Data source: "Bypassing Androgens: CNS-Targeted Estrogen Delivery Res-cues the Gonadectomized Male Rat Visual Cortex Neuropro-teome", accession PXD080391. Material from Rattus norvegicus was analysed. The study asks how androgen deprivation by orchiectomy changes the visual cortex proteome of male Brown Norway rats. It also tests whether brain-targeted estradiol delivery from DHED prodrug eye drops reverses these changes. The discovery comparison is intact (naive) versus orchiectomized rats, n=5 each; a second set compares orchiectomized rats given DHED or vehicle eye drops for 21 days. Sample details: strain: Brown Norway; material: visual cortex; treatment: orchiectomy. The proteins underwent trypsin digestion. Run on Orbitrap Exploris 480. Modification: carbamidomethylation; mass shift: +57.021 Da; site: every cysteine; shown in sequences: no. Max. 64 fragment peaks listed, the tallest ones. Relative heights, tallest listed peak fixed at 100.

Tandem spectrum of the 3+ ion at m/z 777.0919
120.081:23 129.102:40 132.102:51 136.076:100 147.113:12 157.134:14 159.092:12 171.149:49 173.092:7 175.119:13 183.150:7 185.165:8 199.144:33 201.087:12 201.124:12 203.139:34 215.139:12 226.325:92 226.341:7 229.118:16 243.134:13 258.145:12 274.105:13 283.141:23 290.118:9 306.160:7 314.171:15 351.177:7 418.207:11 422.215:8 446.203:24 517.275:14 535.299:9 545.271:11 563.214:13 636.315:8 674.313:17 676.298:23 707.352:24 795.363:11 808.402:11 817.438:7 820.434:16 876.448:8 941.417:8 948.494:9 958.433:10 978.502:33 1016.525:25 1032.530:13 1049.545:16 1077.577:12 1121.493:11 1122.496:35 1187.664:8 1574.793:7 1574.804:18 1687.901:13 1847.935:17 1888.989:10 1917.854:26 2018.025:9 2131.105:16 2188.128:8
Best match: VVLEAADETTLKELAETLQQK (confidence 0.90)
Error: +4.9 ppm
Intensity explained: 17%
Backbone bonds with an ion: 6 of 20
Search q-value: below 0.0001
Species: Rattus norvegicus
Explained peaks: 129.102 = y1-H2O, 147.113 = y1, 171.149 = a2, 199.144 = b2, 258.145 = y2-NH3, 817.438 = y7, 1187.664 = y10, 1888.989 = y17, 2018.025 = y18, 2131.105 = y19
Looks chimeric with: TGDTGMLPANYVEAI (2+), giving 132.102 = y1, 203.139 = y2, 274.105 = b3, 563.214 = b6, 676.298 = b7, 876.448 = y8, 958.433 = b10, 1121.493 = b11